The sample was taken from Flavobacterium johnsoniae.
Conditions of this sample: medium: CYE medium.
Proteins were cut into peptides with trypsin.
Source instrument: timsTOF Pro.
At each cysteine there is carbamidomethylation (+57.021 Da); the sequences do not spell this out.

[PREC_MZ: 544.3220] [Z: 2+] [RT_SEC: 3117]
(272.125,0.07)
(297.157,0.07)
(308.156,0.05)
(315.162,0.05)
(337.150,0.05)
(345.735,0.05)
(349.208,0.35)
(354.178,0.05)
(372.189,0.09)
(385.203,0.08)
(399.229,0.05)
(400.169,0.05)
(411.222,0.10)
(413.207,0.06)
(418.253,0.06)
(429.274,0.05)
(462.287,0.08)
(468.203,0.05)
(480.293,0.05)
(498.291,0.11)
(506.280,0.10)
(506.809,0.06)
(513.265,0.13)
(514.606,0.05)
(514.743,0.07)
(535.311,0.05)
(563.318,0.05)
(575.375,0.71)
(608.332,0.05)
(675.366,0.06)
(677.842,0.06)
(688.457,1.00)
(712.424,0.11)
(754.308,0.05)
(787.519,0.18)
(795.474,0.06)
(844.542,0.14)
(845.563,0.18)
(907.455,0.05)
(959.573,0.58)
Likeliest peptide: GAN[+0.9840]GVILITTK
Match confidence: 80%
Also possible: GAN[+0.9840]GVIIITTK (confidence 15%)
Mass alone cannot separate the I and L versions.
Measured neutral mass: 1086.629 Da
Peak annotations for the first candidate: int(N[+0.9840]GV) = 272.125; y3 = 349.208; y4 = 462.287; y9(2+) = 480.293; y10-H2O(2+) = 506.809; b6 = 513.265; precursor-H2O(2+) = 535.311; y5 = 575.375; b7-H2O = 608.332; y6 = 688.457; y7 = 787.519; y8 = 844.542; y9 = 959.573